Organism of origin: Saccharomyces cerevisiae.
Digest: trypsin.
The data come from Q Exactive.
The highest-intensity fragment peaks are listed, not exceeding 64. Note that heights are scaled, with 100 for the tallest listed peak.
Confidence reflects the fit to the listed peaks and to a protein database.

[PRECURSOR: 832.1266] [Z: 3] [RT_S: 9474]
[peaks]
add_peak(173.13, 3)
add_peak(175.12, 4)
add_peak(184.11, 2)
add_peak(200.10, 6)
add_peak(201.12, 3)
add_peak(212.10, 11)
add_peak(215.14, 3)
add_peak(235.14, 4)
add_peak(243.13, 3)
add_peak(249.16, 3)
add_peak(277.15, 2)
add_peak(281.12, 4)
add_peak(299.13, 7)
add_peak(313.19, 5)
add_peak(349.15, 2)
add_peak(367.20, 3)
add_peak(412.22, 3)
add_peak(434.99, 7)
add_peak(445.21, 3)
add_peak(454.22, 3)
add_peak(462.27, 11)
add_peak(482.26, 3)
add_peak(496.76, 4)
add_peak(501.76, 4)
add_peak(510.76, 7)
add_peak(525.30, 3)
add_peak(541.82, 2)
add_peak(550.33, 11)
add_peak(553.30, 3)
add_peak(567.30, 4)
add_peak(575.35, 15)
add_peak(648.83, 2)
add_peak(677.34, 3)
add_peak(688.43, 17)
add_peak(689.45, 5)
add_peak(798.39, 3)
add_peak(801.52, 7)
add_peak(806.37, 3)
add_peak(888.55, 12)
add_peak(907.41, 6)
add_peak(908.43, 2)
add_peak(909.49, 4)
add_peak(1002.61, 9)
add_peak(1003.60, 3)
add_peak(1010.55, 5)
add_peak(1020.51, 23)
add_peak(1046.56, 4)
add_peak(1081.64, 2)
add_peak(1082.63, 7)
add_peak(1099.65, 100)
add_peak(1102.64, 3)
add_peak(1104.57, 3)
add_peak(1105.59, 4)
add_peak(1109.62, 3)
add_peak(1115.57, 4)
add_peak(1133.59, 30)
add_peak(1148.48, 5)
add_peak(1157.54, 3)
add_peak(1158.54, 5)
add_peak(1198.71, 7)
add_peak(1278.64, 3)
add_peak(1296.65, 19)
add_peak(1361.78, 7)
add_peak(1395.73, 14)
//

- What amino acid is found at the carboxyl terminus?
  R = arginine.

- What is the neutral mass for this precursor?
  2493.358 Da, calculated as (m/z − 1.00728) × 3.

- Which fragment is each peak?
  int SL-CO 173.13 | y1 175.12 | int PN-CO 184.11 | int SL 201.12 | int PN 212.10 | int TL 215.14 | int IY-CO 249.16 | int IY 277.15 | b3-H2O 281.12 | b3 299.13 | int PNSL 412.22 | b9-H2O++ 445.21 | b9++ 454.22 | y4 462.27 | b10-H2O++ 501.76 | b10++ 510.76 | int PNSLL 525.30 | y10-NH3++ 541.82 | y10++ 550.33 | b11++ 567.30 | y5 575.35 | b12++ 648.83 | b7 677.34 | y6 688.43 | y7 801.52 | b8 806.37 | y8 888.55 | b9 907.41 | b10 1020.51 | y10-H2O 1081.64 | y10-NH3 1082.63 | y10 1099.65 | b11-H2O 1115.57 | b11 1133.59 | y11 1198.71 | b12-H2O 1278.64 | b12 1296.65 | y12 1361.78 | b13 1395.73

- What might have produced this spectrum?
  #1 SPNAGLHETLIYVPNSLLISISR (prob. 99%)

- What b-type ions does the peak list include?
  b3, b7, b8, b9, b10, b11, b12 and b13.

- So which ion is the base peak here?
  mz=1099.65; ion=y10; description=the last 10 residues (PNSLLISISR), charge 1+

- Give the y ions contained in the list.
  y1, y4, y5, y6, y7, y8, y10, y11 and y12.

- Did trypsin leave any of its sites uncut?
  No site was missed.